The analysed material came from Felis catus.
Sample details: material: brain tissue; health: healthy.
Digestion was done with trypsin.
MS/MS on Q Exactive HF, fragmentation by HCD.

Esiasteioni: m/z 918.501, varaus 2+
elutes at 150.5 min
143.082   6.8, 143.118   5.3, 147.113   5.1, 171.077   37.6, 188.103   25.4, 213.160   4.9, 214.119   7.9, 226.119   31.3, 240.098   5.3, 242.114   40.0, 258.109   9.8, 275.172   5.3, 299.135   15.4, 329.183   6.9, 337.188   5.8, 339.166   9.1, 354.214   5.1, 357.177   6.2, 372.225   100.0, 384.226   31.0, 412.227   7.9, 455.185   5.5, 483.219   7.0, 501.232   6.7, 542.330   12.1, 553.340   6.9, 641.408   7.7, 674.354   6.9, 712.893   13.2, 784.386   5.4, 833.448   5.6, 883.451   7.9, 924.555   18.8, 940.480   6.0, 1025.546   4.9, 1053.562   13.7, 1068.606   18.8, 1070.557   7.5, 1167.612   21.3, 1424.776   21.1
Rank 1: GLP[Oxidation]GAP[Oxidation]GSVGSP[Oxidation]GIVGIPQK (40%)
Measured neutral mass: 1834.987 Da
Annotated peaks:
143.118 → a2
147.113 → y1
240.098 → int P[Oxidation]GS-18
242.114 → int P[Oxidation]GA
258.109 → int P[Oxidation]GS
275.172 → y2
299.135 → int GAP[Oxidation]G
354.214 → y3-18
357.177 → int P[Oxidation]GSV
372.225 → y3
501.232 → int P[Oxidation]GSVGS
542.330 → y5
712.893 → y15^2+
833.448 → y18^2+
924.555 → y9
1068.606 → y11
1424.776 → y15